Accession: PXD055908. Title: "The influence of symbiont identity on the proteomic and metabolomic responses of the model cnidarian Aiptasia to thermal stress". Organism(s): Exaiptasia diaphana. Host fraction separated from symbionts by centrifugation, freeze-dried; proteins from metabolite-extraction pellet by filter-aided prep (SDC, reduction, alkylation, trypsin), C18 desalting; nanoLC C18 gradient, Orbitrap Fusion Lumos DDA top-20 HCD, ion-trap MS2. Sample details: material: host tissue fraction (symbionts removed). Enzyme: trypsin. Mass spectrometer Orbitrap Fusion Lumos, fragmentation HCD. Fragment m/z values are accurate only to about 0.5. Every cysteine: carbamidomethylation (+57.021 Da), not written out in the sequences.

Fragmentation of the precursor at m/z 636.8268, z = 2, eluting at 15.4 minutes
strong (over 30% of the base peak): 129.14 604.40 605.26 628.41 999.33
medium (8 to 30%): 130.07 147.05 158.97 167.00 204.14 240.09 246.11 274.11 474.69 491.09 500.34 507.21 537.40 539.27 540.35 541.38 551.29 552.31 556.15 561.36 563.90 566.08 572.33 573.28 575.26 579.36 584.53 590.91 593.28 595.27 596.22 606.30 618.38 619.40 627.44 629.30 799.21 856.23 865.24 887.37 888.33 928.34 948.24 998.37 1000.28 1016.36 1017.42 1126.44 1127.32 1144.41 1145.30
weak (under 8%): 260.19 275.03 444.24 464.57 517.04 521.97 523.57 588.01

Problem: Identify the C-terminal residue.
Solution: K, that is, lysine.

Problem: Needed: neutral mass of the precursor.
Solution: Computed: 1271.639 Da. Method: (m/z − 1.00728) × 2.

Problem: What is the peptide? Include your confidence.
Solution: KQEPTNDELAK - highly likely

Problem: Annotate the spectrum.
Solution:
  129.14 y1-H2O or b2++
  147.05 y1
  240.09 b2-NH3
  444.24 y8++
  563.90 b10++ or y10-H2O++
  575.26 y5
  887.37 y8
  888.33 y8 13C
  998.37 y9-H2O
  1016.36 y9
  1017.42 y9 13C
  1126.44 b10
  1144.41 y10
  1145.30 y10 13C

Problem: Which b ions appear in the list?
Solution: b10.

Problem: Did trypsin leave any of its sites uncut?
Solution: 1, after K1.